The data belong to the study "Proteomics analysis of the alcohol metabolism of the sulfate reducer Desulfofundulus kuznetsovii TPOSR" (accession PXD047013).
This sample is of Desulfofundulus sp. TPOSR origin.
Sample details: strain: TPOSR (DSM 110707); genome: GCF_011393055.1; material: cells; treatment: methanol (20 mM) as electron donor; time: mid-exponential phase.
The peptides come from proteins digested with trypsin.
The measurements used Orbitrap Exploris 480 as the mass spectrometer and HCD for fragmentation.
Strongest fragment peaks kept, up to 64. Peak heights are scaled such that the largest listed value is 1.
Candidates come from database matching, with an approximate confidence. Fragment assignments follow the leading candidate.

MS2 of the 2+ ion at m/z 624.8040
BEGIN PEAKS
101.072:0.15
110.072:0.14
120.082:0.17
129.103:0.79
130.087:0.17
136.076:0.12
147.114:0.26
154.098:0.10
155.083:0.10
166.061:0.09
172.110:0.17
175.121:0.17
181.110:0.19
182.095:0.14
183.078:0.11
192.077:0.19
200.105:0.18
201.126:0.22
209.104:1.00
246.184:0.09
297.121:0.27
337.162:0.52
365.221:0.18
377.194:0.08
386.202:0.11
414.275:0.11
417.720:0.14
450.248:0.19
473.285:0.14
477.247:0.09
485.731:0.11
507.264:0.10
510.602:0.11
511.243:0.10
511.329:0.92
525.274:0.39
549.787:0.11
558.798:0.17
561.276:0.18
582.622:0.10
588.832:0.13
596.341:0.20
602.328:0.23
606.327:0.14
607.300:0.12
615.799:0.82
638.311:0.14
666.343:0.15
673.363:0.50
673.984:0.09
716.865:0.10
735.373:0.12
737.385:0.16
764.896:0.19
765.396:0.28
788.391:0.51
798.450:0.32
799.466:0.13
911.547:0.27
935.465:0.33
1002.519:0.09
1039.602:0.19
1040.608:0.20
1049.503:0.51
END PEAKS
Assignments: 615.799 p-H2O++ | 1049.503 y9+ | 788.391 y7+ | 673.363 y6+ | 935.465 y8+ | 297.121 b3-NH3+ | 602.328 y5+ | 200.105 b2+ | 175.121 y1+ | 172.110 a2+ | 120.082 imm(F) | 101.072 a1+ | 182.095 b2-H2O+ | 473.285 y4+ | 183.078 b2-NH3+
Interpretation: QANFDAEQVAR
ID confidence: 99%
Competing matches: none in contention
Modifications: none
Molecular formula: C52H81N17O19
Monoisotopic mass: 1247.5895 Da
Mass error: +3.2 ppm
Matched intensity: 30%
Bond coverage: 7 of 10
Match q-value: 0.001
Source protein: Signal recognition particle protein (ffh, A0A1M6KU80)
Residues: 299-309